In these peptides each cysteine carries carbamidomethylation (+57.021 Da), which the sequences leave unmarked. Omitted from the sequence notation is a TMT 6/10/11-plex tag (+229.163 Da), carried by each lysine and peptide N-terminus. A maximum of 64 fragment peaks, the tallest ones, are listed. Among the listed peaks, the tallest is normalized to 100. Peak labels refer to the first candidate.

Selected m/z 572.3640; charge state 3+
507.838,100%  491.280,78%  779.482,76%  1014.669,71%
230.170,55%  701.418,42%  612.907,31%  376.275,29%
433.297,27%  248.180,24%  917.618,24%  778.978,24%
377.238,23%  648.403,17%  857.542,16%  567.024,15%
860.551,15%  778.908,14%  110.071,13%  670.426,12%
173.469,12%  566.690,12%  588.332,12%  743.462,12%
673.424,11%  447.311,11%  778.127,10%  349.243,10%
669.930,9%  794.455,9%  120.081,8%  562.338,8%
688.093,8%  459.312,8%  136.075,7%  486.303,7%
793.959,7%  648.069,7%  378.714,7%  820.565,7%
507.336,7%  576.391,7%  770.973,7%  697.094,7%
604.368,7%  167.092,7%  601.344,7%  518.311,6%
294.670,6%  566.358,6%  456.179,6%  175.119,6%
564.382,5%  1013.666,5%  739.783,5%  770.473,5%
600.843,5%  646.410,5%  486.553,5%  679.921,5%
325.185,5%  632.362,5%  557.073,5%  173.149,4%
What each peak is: {"y1": 376.275, "y3": 820.565, "y4": 917.618, "y4++": 459.312, "y5": 1014.669, "y5++": 507.838, "y6++": 564.382, "y7++": 612.907, "y8++": 669.930, "b1": 377.238, "b2": 491.280, "b3": 588.332, "b4": 701.418, "a1": 349.243, "a4": 673.424, "parent-H2O+++": 566.358, "parent-NH3+++": 566.690, "internal NPL": 325.185, "imm(F)": 120.081, "tag ion": 230.170, "parent-NH3+++ isotope": 567.024, "y8++ isotope": 670.426}
Leading candidate: FNPLPPSKK [firm]
PTMs: only the fixed ones | Theoretical neutral mass: 1714.0750 Da | Share of listed intensity explained: 56% | Backbone bonds with an ion: 7 of 8 | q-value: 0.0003 | Protein match: Putative pyridoxal phosphate binding protein (CTHT_0064590, G0SG06) | Position in protein: 642-650

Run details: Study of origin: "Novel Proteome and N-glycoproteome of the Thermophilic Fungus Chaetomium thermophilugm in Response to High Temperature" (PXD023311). This one is from Thermochaetoides thermophila. Sample conditions: strain: CGMCC 3.17990; material: mycelium; medium: CCM medium; time: 3 days growth; temperature: 30, 50 and 55 °C mixed in one TMT set; fraction: 17. Digested with trypsin. Setup: Q Exactive Plus, HCD.